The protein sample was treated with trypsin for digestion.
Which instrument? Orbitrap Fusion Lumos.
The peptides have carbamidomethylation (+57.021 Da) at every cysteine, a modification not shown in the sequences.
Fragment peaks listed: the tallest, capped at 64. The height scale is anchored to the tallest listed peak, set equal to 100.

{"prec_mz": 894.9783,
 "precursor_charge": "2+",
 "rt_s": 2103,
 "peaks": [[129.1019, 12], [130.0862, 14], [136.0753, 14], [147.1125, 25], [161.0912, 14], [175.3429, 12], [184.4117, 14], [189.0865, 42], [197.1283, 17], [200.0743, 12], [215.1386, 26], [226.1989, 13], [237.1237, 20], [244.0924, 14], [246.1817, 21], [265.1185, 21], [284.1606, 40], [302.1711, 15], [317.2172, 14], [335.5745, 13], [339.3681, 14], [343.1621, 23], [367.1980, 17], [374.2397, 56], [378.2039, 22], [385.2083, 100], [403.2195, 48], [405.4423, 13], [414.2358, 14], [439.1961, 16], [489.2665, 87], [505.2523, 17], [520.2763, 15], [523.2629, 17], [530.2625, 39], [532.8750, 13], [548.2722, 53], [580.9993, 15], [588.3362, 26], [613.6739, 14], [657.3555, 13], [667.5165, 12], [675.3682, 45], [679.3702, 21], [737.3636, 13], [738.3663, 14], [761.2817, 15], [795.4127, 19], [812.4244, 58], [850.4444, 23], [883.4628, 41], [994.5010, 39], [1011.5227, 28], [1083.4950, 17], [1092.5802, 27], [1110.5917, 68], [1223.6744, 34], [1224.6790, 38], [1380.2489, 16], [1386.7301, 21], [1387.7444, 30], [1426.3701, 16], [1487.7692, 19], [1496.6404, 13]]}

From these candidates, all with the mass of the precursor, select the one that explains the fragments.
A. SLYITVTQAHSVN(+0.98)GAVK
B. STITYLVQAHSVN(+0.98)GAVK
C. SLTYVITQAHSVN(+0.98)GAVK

Which one? B, STITYLVQAHSVN(+0.98)GAVK.

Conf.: 0.99
Peak assignments: 129.1019 = y(1)-H2O, 130.0862 = y(1)-NH3, 136.0753 = immonium Y, 147.1125 = y(1), 161.0912 = a(2), 189.0865 = b(2), 197.1283 = int(TI-H2O), 215.1386 = int(TI), 237.1237 = int(TY-CO), 244.0924 = int(N(+0.98)GA), 246.1817 = y(2), 265.1185 = int(TY), 284.1606 = b(3)-H2O, 302.1711 = b(3), 317.2172 = y(3), 343.1621 = int(VN(+0.98)GA), 374.2397 = y(4), 378.2039 = int(ITY), 385.2083 = b(4)-H2O, 403.2195 = b(4), 439.1961 = int(HSVN(+0.98)), 489.2665 = y(5), 548.2722 = b(5)-H2O, 588.3362 = y(6), 657.3555 = y(7)-H2O, 675.3682 = y(7), 679.3702 = b(6), 812.4244 = y(8), 883.4628 = y(9), 994.5010 = y(10)-NH3, 1011.5227 = y(10), 1092.5802 = y(11)-H2O, 1110.5917 = y(11), 1223.6744 = y(12), 1224.6790 = y(12) 13C, 1386.7301 = y(13), 1387.7444 = y(13) 13C, 1487.7692 = y(14)